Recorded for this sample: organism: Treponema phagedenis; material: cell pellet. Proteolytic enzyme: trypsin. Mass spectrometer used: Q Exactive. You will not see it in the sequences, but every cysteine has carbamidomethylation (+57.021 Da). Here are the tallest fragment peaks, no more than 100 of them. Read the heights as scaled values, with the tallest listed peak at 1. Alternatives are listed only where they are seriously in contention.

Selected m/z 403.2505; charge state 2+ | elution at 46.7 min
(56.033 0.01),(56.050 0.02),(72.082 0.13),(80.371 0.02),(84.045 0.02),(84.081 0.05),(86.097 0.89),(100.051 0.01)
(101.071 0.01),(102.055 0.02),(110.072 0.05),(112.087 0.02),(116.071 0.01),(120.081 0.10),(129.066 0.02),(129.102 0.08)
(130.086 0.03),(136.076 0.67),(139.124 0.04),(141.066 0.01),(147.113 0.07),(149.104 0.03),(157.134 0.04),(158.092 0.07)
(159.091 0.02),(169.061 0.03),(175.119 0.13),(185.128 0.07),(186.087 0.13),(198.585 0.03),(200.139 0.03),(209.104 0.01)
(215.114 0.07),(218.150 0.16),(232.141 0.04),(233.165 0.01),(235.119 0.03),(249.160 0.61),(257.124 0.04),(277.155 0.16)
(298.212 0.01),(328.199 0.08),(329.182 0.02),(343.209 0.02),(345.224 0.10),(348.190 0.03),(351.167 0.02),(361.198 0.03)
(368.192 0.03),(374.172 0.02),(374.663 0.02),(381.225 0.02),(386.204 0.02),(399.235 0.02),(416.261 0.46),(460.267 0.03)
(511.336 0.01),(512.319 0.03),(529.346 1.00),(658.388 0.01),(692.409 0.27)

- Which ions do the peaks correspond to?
  175.119	y1
232.141	y2
345.224	y3
416.261	y4
529.346	y5
692.409	y6
277.155	b2
158.092	y1-NH3
215.114	y2-NH3
328.199	y3-NH3
399.235	y4-NH3
512.319	y5-NH3
249.160	a2
157.134	int(LA-CO)
185.128	int(LA)
298.212	int(LAL)
348.190	int(YLA)
86.097	immonium L/I
112.087	immonium R-NH3
136.076	immonium Y

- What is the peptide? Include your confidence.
  1. LYLALGR (0.99)

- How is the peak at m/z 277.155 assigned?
  You are looking at b2 at m/z 277.155, which corresponds to the first 2 residues (LY), charge 1+.